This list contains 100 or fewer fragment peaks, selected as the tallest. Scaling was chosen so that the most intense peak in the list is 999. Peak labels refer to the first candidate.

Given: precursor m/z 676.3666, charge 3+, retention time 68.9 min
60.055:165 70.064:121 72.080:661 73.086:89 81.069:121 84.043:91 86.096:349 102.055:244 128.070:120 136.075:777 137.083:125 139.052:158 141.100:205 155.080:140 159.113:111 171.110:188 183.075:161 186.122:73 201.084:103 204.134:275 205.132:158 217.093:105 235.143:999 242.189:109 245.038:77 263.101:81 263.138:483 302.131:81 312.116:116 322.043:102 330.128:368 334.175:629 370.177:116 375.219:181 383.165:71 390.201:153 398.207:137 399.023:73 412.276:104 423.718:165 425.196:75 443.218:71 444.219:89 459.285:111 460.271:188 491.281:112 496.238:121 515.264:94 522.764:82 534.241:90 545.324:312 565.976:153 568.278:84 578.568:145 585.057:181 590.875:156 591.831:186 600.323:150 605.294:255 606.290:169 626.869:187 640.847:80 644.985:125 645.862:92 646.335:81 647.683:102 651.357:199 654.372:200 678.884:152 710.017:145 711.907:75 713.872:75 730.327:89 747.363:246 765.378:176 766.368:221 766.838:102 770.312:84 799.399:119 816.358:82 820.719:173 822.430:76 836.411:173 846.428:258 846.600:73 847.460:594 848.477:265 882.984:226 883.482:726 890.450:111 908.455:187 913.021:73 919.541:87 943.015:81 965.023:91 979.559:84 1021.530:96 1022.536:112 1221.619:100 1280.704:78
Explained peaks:
605.29	y5
747.36	y7
846.43	y8
423.72	y8++
847.46	y16++
882.98	y17++
263.14	b2
334.18	b3
711.91	b14++
730.33	y7-NH3
235.14	a2
312.12	AEE-H2O internal
330.13	AEE internal
70.06	immonium P
72.08	immonium V
86.10	immonium L/I
102.06	immonium E
136.08	immonium Y
Best match: VYAPADRPLVVVAAAEETR 90%
Formula: C90H147N25O28; Calculated mass: 2026.0847 Da; Precursor error: -3.3 ppm; Matched intensity: 38%; Bond coverage: 5 of 18; Source protein: ArsR family regulatory protein (arsR, I3R510); Measured neutral mass: 2026.078 Da

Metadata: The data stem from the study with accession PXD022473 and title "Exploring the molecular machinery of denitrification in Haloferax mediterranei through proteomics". The analysed material came from Haloferax mediterranei ATCC 33500. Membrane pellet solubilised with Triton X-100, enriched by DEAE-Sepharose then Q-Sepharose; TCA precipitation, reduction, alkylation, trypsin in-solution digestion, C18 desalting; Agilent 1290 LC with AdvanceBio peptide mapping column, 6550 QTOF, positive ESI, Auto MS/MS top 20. The sample: strain: R-4 (ATCC 33500); material: membrane fraction (detergent micelles); genotype: wild type; treatment: anaerobic with 50 mM nitrate (denitrifying); time: 6 days anaerobic incubation; medium: 20% salt water with 0.5% yeast extract; extract: Triton X-100 solubilised membrane proteins; method: reversed-phase peptide LC, positive ESI QTOF, Auto MS/MS. Digestion protease: trypsin. MS/MS fragmentation: CID.